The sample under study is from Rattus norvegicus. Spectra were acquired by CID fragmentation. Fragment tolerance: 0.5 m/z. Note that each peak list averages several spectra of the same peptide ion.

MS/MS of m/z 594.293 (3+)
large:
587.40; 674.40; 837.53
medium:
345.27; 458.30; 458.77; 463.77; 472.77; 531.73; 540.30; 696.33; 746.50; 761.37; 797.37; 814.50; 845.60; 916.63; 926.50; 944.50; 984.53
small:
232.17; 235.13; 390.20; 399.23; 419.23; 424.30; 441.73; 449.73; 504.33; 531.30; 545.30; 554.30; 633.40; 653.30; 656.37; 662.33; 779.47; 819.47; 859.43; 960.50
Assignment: HKEWDTFYSEILGR
ID confidence: confident
Formula: C82H117N21O24
Calculated monoisotopic mass: 1779.8580 Da
Backbone bonds with an ion: 8 of 13
From protein: UDP-glucuronosyltransferase 2B2 (Ugt2b, P08541)
Location: 230-243
Ions assigned:
232.17	y2
345.27	y3
419.23	y7(2+)
458.30	y4
463.77	b7-H2O(2+)
472.77	b7(2+)
545.30	b8-H2O(2+)
554.30	b8(2+)
587.40	y5
653.30	b10-H2O(2+)
656.37	y6-H2O
662.33	b10(2+)
674.40	y6
696.33	b5
779.47	b6-H2O
797.37	b6
819.47	y7-H2O
837.53	y7
926.50	b7-H2O
944.50	b7
984.53	y8